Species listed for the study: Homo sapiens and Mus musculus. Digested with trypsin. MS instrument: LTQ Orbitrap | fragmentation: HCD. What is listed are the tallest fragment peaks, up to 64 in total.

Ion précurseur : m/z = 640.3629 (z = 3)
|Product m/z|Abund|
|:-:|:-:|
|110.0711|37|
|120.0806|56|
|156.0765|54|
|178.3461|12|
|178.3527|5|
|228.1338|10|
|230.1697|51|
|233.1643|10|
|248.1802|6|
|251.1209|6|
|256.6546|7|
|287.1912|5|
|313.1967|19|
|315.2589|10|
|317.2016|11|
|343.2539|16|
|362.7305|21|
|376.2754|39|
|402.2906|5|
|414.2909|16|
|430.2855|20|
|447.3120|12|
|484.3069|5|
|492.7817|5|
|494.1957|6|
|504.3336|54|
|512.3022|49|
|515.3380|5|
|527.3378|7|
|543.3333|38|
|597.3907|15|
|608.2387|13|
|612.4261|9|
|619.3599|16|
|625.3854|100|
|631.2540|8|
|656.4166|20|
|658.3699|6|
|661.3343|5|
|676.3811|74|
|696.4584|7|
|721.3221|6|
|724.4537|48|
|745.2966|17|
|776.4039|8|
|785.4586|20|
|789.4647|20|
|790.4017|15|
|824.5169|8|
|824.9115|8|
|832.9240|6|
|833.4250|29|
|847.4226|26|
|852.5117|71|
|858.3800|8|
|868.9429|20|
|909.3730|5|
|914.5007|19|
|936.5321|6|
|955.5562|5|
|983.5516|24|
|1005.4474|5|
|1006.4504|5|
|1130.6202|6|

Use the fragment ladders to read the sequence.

Neutral mass 1918.067 Da (precursor m/z 640.3629, 3+).

The y-ion series, read from the C-terminus, with a start of 19.018 (water plus a proton):
y1 376.2754: +357.2576 = K(+229.16)
y2 447.3120: +71.0366 = A
y3 504.3336: +57.0216 = G
y4 619.3599: +115.0263 = D
y5 676.3811: +57.0212 = G
y6 789.4647: +113.0836 = L/I
y7 936.5321: +147.0674 = F
From the last y ion to the intact peptide (MH+): 982.54 = a stretch that the mass alone does not identify

b series, N-terminal residue first, counted from a proton (1.007):
b1 287.1912: +286.1839 = G with the terminal +229.16
b3 512.3022: +225.1110 = possibly P + Q (order not shown)
b4 625.3854: +113.0832 = L/I
b5 724.4537: +99.0683 = V
b6 852.5117: +128.0580 = Q
b7 983.5516: +131.0399 = M
b8 1130.6202: +147.0686 = F

The steps fix (tmt)-G<225.1110>LVQMFLGDGAK(tmt), where a mass stands for residues that they leave open. Mass does not tell L from I, so L stands for either.

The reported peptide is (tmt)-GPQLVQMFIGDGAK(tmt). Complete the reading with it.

Gap 225.1110 -> PQ (225.111)
Whole peptide: calculated 1918.075 Da, measured 1918.067.

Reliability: secure
Annotation: 376.2754: y1+ | 447.3120: y2+ | 504.3336: y3+ | 619.3599: y4+ | 676.3811: y5+ | 789.4647: y6+ | 936.5321: y7+ | 287.1912: b1+ | 512.3022: b3+ | 625.3854: b4+ | 724.4537: b5+ | 852.5117: b6+ | 983.5516: b7+ | 1130.6202: b8+ | 430.2855: y2-NH3+ | 658.3699: y5-H2O+ | 484.3069: a3+ | 597.3907: a4+ | 696.4584: a5+ | 824.5169: a6+ | 955.5562: a7+ | 228.1338: internal-VQ | 120.0806: F immonium | 230.1697: intact tag